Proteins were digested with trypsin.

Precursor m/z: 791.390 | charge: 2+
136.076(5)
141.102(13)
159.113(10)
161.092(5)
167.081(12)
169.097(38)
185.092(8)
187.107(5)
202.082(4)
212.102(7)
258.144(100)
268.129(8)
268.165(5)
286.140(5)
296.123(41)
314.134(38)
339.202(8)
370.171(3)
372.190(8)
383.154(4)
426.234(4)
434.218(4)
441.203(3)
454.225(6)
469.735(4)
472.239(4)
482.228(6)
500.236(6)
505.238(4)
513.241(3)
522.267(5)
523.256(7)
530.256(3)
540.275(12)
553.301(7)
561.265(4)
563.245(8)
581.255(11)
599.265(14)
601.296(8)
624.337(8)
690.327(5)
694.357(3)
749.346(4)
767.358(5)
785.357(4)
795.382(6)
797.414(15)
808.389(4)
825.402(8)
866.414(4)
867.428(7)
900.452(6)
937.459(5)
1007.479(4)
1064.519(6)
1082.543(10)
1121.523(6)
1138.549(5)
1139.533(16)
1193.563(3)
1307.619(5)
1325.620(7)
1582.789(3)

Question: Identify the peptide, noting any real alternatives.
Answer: SVPSEPSTPVAASNPAA
Confidence in the match: 0.99

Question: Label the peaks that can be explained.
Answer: 159.113 -> a2, 161.092 -> y2, 167.081 -> int PS-H2O, 169.097 -> b2-H2O, 185.092 -> int PS, 187.107 -> b2, 202.082 -> int SN, 212.102 -> int NP, 258.144 -> y3, 268.129 -> int PST-H2O, 268.165 -> int PVA, 286.140 -> int PST, 296.123 -> int PSE-H2O, 314.134 -> int PSE, 339.202 -> int PVAA, 370.171 -> int ASNP, 372.190 -> y4, 426.234 -> int PVAAS, 441.203 -> y5-H2O, 472.239 -> a5, 482.228 -> b5-H2O, 500.236 -> b5, 530.256 -> y6, 540.275 -> int PVAASN, 553.301 -> int PSTPVA, 599.265 -> int PSEPST, 601.296 -> y7, 767.358 -> b8-H2O, 785.357 -> b8, 797.414 -> y9, 1082.543 -> y12, 1307.619 -> b14-NH3

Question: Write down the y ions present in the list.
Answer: y2, y3, y4, y6, y7, y9 and y12.